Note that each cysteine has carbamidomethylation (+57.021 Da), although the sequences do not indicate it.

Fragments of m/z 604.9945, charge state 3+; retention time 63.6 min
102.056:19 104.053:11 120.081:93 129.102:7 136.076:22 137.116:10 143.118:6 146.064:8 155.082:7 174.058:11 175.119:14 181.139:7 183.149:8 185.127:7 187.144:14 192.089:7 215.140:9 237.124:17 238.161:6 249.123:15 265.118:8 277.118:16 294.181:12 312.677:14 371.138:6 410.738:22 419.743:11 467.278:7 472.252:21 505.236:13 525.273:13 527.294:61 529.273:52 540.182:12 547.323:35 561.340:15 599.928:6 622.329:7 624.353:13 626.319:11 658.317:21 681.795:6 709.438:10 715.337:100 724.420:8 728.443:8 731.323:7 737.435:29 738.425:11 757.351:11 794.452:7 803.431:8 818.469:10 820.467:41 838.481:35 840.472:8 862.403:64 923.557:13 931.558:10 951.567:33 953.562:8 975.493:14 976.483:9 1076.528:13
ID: RALGEPITLFGEGPAER
Estimated confidence: near certain
Mods: none
Elemental formula: C80H129N23O25
Monoisotopic mass: 1811.9530 Da
Explained intensity: 64%
Bonds covered: 10 of 16
Protein: U4/U6 small nuclear ribonucleoprotein Prp4 (PRPF4, O43172)
Protein positions: 113-129
Order taken from the database: R1-E5, P14-E16
Peaks accounted for: 102.056 is Imm-E; 120.081 is Imm-F; 155.082 is internal-GP; 175.119 is y1; 185.127 is internal-AL; 187.144 is internal-IT-CO; 215.140 is internal-IT; 312.677 is b6^2+; 410.738 is b8-H2O^2+; 419.743 is b8^2+; 467.278 is b9-H2O^2+; 472.252 is y4; 527.294 is b5; 529.273 is y5; 624.353 is b6; 658.317 is y6; 709.438 is a7; 715.337 is y7; 737.435 is b7; 820.467 is b8-H2O; 838.481 is b8; 862.403 is y8; 951.567 is b9; 975.493 is y9; 1076.528 is y10

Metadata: This one is from Homo sapiens. Sample conditions: extract: whole proteome; method: triplex SILAC (light/medium/heavy), basic reversed-phase fractionation, Q Exactive; silac mix: light DMSO, medium lenalidomide 1 uM, heavy lenalidomide 10 uM; fraction: 09. The technique used to fragment the peptides was HCD.